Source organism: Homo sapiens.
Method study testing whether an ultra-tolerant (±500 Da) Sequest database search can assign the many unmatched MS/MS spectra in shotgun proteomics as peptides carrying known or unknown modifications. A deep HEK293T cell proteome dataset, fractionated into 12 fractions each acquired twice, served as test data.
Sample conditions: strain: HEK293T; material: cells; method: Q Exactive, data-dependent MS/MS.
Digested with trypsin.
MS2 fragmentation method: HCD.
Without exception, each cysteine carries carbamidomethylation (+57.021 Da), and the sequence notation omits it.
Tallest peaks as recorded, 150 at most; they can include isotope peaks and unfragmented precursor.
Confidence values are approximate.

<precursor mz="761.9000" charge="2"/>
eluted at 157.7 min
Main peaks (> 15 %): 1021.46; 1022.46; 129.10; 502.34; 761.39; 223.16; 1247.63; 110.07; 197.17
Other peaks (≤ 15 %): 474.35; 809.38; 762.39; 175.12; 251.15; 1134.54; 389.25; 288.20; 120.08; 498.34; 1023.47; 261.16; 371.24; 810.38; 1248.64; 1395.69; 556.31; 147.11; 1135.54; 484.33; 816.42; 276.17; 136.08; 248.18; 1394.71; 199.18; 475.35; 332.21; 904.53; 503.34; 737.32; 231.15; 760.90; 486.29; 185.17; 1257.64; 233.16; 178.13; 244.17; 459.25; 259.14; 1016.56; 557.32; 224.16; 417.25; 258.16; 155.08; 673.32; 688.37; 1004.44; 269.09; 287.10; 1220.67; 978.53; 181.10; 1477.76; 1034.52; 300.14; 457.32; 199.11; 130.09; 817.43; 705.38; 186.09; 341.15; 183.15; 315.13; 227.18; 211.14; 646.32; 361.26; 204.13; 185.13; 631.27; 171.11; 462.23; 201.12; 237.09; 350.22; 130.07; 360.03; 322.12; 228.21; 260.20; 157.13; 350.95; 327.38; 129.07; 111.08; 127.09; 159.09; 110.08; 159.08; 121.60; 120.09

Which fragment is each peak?
175.12 y1, 288.20 y2, 417.25 y3, 646.32 y5, 809.38 y6, 1021.46 y8, 1134.54 y9, 1247.63 y10, 1394.71 y11, 276.17 b2, 389.25 b3, 502.34 b4, 258.16 b2-H2O, 259.14 b2-NH3, 371.24 b3-H2O, 484.33 b4-H2O, 248.18 a2, 361.26 a3, 474.35 a4, 183.15 internal-IP-CO, 199.18 internal-LI-CO, 211.14 internal-IP, 227.18 internal-LI, 233.16 internal-FL-CO, 261.16 internal-FL, 120.08 imm F, 136.08 imm Y, 475.35 a4 isotope, 503.34 b4 isotope, 810.38 y6 isotope, 1022.46 y8 isotope, 1023.47 y8 2nd isotope, 1135.54 y9 isotope, 1248.64 y10 isotope

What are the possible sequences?
KFLIPDYNDEIR 99%

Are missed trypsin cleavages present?
The missed-cleavage count is 1, with no cut after K1.

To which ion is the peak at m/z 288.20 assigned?
Ion: y2. m/z: 288.20. Corresponds to the last 2 residues (IR), charge 1+.